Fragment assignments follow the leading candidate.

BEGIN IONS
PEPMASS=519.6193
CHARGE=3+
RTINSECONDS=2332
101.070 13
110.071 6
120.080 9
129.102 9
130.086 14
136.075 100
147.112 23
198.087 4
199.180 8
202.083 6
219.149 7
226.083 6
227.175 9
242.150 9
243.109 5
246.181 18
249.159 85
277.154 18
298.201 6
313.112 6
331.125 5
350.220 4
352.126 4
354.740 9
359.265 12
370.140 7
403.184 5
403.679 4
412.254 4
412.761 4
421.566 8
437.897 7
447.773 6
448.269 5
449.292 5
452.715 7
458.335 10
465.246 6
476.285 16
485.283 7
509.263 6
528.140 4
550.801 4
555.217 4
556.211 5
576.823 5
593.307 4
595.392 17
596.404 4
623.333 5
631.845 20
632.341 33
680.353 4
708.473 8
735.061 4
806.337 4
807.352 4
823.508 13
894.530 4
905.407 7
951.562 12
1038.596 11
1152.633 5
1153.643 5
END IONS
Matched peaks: [(147.11, "y1 +K"), (246.18, "y2 +V"), (359.27, "y3 +I"), (458.34, "y4 +V"), (595.39, "y5 +H"), (298.20, "y5++"), (708.47, "y6 +I"), (354.74, "y6++"), (823.51, "y7 +D"), (412.25, "y7++"), (894.53, "y8 +A"), (447.77, "y8++"), (951.56, "y9 +G"), (476.29, "y9++"), (1038.60, "y10 +S"), (1152.63, "y11 +N"), (576.82, "y11++"), (277.15, "b2 +YL"), (129.10, "y1-H2O"), (130.09, "y1-NH3"), (631.85, "y12-H2O++"), (632.34, "y12-NH3++"), (249.16, "a2"), (202.08, "int NS"), (242.15, "int LQ"), (243.11, "int QN"), (331.13, "int SGAD"), (350.22, "int IHV"), (465.25, "int DIHV"), (101.07, "immonium Q"), (110.07, "immonium H"), (136.08, "immonium Y"), (1153.64, "y11 iso1")]
Shortlist: {"YLQNSGADIHVIVK": "99%"}
Modified residues: none; Elemental formula: C70H113N19O21; Monoisotopic mass: 1555.8358 Da; Error: +0.1 ppm; Precursor neutral mass: 1555.836 Da; Order not fixed by the main ion series: Y1-L2

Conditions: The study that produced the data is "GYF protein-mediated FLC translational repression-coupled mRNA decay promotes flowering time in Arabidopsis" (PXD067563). The sample material stems from Arabidopsis thaliana. Recorded for this sample: material: seedlings; time: 1 week old; genotype: gyf-1 complemented with pGYF1-GYF1-GFP; treatment: GFP-Trap pull-down; extract: GFP-Trap immunoprecipitate, on-bead digest. Protein digestion was performed with trypsin. MS instrument: Orbitrap Eclipse | fragmentation: HCD.